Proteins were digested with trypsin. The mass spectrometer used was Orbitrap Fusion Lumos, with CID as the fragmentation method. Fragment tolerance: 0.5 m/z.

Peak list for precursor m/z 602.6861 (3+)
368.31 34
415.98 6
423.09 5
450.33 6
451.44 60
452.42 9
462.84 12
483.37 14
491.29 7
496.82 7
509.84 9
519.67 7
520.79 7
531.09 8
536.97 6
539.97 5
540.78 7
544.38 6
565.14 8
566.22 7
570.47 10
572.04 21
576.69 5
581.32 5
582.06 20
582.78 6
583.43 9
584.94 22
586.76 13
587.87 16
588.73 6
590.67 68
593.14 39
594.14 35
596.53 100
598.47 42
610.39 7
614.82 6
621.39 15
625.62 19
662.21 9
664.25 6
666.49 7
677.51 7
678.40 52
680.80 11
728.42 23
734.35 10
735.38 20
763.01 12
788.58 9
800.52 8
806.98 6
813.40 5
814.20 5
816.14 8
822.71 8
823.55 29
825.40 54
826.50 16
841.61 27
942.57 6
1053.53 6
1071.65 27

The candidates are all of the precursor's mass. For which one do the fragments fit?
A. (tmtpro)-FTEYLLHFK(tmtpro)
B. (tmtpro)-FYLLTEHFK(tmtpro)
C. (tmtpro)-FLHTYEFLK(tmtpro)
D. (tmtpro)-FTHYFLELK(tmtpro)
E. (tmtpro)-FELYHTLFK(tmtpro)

(B)
Matched fragment ions of the b and y series: 8 for A, 13 for B, 7 for C, 6 for D and 6 for E.

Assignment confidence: very high, 99%
Fragment assignments: 451.44: y1; 598.47: y2; 735.38: y3; 368.31: y3^2; 483.37: y5^2; 539.97: y6^2; 596.53: y7^2; 728.42: b3; 841.61: b4; 942.57: b5; 1071.65: b6; 823.55: b4-H2O; 462.84: b5-H2O^2